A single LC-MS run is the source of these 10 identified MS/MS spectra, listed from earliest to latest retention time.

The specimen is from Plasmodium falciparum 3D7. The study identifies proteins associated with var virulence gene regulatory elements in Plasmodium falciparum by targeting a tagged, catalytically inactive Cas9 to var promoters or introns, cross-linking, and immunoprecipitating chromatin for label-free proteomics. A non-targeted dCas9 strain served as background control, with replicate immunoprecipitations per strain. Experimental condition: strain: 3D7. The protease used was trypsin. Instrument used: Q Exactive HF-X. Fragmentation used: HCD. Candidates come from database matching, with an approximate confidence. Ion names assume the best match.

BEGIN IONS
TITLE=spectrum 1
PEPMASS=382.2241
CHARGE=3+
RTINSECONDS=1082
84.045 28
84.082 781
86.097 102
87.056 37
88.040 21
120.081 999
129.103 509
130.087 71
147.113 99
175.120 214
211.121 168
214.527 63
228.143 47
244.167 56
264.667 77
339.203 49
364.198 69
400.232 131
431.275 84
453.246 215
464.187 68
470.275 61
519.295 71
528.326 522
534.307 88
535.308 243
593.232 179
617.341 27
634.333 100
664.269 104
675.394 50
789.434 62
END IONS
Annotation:
mz,ion
84.045,Q-NH3 immonium
84.082,K-NH3 immonium
87.056,N immonium
120.081,F immonium
129.103,y1-H2O
130.087,y1-NH3
147.113,y1
264.667,y4++
339.203,b3-NH3
431.275,y3
453.246,b4-NH3
470.275,b4
528.326,y4
617.341,b5
675.394,y5
789.434,y6
Putative peptide: KVQNFPQRK, probability 99%
Formula: C51H85N17O13
Measured neutral mass: 1143.650 Da

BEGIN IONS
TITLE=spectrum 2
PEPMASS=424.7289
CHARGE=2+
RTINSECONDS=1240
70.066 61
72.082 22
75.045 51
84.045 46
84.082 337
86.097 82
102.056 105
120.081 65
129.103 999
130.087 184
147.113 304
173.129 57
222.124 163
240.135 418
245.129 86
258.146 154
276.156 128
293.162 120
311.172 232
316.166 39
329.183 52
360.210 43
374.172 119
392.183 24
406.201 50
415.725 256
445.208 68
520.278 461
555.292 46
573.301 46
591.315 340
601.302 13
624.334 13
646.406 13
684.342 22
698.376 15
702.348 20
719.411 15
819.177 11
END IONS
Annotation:
mz,ion
70.066,P immonium
84.045,E-H2O immonium
84.082,K-NH3 immonium
102.056,a1
120.081,F immonium
129.103,y1-H2O
130.087,y1-NH3
147.113,y1
240.135,b2-H2O
245.129,internal PF
258.146,b2
276.156,y2
311.172,b3-H2O
316.166,internal APF
329.183,b3
360.210,y6++
374.172,internal PFE
406.201,y3-NH3
415.725,precursor-H2O++
445.208,internal APFE
520.278,y4
555.292,b5-H2O
573.301,b5
591.315,y5
684.342,b6-H2O
702.348,b6
719.411,y6
Putative peptide: EKAPFEK, probability 99%
Formula: C39H61N9O12
Measured neutral mass: 847.443 Da

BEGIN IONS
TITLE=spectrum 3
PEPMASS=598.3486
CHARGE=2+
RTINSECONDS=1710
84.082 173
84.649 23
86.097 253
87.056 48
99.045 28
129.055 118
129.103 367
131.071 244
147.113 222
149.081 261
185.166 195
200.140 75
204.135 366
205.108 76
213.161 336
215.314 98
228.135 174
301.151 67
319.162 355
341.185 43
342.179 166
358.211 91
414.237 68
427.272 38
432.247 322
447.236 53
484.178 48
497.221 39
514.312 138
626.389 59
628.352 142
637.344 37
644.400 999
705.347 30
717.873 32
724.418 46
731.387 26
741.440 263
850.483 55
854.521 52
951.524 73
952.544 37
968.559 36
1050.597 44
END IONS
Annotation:
mz,ion
84.082,K-NH3 immonium
86.097,L/I immonium
87.056,N immonium
129.103,y1-H2O
147.113,y1
200.140,a2
228.135,b2
342.179,b3
514.312,y4
628.352,y5
724.418,y6-NH3
741.440,y6
854.521,y7
968.559,y8
Putative peptide: LNNILNPNRK, probability 99%
Formula: C51H90N18O15
Measured neutral mass: 1194.683 Da

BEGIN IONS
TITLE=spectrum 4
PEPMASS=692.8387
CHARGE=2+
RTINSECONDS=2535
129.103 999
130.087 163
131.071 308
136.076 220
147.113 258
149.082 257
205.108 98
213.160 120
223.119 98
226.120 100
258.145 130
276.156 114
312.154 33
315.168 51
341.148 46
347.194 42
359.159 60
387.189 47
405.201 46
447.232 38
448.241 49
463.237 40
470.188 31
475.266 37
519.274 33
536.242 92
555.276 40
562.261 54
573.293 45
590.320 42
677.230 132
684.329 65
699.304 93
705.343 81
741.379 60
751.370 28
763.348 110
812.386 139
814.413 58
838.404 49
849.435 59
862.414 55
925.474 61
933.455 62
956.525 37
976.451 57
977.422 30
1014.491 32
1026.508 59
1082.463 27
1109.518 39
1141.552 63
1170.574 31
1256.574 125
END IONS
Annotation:
mz,ion
129.103,y1-H2O
130.087,y1-NH3
136.076,Y immonium
147.113,y1
226.120,b2-H2O
258.145,y2-H2O
276.156,y2
341.148,b3-H2O
359.159,b3
387.189,y3-H2O
405.201,y3
463.237,y7++
536.242,y4
555.276,b5-H2O
562.261,y9-H2O++
573.293,b5
684.329,precursor-NH3++
699.304,y5
812.386,y6
849.435,b7
925.474,y7
1026.508,y8
1109.518,b9
1141.552,y9
1256.574,y10
Putative peptide: KDDTILYMEEK, probability 99%
Formula: C60H97N13O22S
Measured neutral mass: 1383.663 Da

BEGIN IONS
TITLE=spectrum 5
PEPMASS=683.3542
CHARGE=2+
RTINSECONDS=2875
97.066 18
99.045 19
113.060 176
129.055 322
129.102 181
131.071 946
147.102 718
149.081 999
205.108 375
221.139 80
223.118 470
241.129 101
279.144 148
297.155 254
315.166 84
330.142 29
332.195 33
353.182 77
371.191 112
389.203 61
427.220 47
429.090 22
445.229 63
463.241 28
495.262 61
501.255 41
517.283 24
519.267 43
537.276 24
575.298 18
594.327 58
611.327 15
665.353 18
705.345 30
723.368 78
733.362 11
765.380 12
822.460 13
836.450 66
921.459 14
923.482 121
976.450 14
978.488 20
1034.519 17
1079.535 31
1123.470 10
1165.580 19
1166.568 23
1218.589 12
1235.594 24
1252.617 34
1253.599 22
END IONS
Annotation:
mz,ion
129.102,y1-H2O
297.155,b3-H2O
315.166,b3
353.182,y6-H2O++
594.327,y5
723.368,y6
836.450,y7
923.482,y8
1034.519,y9-NH3
1165.580,y10
1235.594,y11-NH3
1252.617,y11
Putative peptide: ISNQSIEVNFSK, probability 90%
Formula: C59H96N16O21
Measured neutral mass: 1364.694 Da

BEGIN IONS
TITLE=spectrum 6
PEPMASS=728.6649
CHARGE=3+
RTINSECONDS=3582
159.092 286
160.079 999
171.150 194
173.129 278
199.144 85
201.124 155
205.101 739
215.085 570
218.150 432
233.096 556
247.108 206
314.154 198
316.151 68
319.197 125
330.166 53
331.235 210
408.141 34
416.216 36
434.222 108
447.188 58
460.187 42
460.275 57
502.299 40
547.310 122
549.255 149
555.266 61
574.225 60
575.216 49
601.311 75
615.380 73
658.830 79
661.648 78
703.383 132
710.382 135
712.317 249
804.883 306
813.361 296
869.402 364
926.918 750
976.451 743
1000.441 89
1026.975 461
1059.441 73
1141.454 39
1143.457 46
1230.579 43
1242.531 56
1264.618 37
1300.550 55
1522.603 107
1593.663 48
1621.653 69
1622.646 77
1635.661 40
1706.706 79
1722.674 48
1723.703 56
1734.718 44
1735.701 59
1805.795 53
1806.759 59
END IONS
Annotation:
mz,ion
201.124,y2-NH3
205.101,a2
215.085,b2-H2O
218.150,y2
233.096,b2
314.154,b3-H2O
316.151,internal TVD
330.166,internal SEL
331.235,y3
408.141,internal DEY
447.188,b4
460.275,y4
547.310,y5
601.311,y10++
658.830,y11++
804.883,y13++
869.402,y14++
926.918,y15++
976.451,y16++
1026.975,y17++
1706.706,b14-H2O
Putative peptide: MTVDEYEDRSFTYSELAK, probability 99%
Formula: C95H142N22O35S
Measured neutral mass: 2182.973 Da

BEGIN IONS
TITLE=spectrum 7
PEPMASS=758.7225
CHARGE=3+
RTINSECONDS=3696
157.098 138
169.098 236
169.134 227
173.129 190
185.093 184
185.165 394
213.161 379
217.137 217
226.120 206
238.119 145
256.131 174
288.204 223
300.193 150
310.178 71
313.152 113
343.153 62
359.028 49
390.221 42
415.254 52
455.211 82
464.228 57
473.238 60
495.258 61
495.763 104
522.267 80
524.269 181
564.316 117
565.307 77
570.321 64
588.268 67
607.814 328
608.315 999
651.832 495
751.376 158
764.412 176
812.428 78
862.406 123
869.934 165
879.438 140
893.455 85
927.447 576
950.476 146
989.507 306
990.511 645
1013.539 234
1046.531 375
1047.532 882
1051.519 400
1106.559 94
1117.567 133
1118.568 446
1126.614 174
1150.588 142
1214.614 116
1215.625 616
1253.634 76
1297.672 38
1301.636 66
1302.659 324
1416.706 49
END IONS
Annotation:
mz,ion
217.137,a2
310.178,y2
464.228,y7++
473.238,y3
588.268,y4
869.934,y14++
927.447,y7
1297.672,y10
Putative peptide: LMYKPMNVEKLPLEDYYK, probability 90%
Formula: C106H164N22O29S2
Measured neutral mass: 2273.146 Da

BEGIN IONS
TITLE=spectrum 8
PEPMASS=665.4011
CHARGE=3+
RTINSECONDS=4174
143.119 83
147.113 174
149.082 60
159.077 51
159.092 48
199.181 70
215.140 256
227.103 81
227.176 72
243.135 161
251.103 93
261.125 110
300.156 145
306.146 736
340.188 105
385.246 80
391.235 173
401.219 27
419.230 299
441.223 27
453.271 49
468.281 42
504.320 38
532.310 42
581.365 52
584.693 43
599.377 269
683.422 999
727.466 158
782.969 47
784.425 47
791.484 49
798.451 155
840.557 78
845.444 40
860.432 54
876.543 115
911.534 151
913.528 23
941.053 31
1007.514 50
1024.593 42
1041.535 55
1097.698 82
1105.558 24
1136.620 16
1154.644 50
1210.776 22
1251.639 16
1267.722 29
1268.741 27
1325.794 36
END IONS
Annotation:
mz,ion
147.113,y1
215.140,a2
243.135,b2
300.156,b3
340.188,internal PEI
453.271,internal PEIL
468.281,internal LKPE
581.365,y5-H2O
584.693,y16+++
599.377,y5
727.466,y6
782.969,y14-NH3++
784.425,b7
791.484,y14++
840.557,y7
876.543,y16++
941.053,y17++
1097.698,y10
1136.620,b11-H2O
1154.644,b11
1210.776,y11
1267.722,b12
1325.794,y12
Putative peptide: LEGIQKDIGSLLKPEILK, probability 99%
Formula: C91H160N22O27
Measured neutral mass: 1993.181 Da

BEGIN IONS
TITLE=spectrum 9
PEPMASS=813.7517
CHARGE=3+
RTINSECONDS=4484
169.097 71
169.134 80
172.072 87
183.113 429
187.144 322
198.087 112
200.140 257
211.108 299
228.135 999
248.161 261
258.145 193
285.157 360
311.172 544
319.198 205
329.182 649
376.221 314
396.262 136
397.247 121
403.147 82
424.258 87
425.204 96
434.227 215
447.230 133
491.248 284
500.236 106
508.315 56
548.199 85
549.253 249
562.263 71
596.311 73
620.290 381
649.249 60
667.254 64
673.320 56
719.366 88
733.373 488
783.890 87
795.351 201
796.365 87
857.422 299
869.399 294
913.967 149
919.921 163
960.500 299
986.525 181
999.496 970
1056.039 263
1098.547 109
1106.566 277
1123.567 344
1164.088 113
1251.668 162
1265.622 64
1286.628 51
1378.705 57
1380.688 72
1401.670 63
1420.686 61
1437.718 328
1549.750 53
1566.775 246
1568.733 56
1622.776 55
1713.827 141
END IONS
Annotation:
mz,ion
172.072,internal GN
200.140,a2
211.108,b2-NH3
228.135,b2
258.145,y2-NH3
285.157,internal IGN
311.172,b3-H2O
329.182,b3
376.221,y3
424.258,b4-H2O
491.248,y4
596.311,b6-NH3
620.290,y5
719.366,y12++
733.373,y6
783.890,y13++
857.422,y14++
913.967,y15++
960.500,y8
999.496,y17++
1056.039,y18++
1106.566,y19++
1123.567,y9
1251.668,y10
1380.688,y11
1420.686,y12-NH3
1437.718,y12
1549.750,y13-NH3
1566.775,y13
1713.827,y14
Putative peptide: LNTIGNLFEGEKYNILEDTQK, probability 99%
Formula: C108H171N27O37
Measured neutral mass: 2438.233 Da

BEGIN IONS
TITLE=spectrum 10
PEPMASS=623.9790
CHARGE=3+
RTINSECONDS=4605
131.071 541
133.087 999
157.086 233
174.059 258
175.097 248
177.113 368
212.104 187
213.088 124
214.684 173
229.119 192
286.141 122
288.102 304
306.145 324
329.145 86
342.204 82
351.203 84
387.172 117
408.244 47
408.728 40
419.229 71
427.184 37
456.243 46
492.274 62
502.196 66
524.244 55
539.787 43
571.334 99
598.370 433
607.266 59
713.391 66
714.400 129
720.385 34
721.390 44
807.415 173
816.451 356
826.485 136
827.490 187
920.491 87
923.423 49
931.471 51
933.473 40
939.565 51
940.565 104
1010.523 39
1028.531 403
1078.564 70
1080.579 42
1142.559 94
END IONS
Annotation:
mz,ion
174.059,b1
288.102,b2
329.145,internal NVD
342.204,internal DLL
387.172,b3
408.728,y7++
502.196,b4
816.451,y7
931.471,y8
1010.523,y9-H2O
1028.531,y9
Putative peptide: [+42.0106]-MNVDLLNPDPVEESKK, probability 99%
Formula: C80H132N20O29S
Measured neutral mass: 1868.915 Da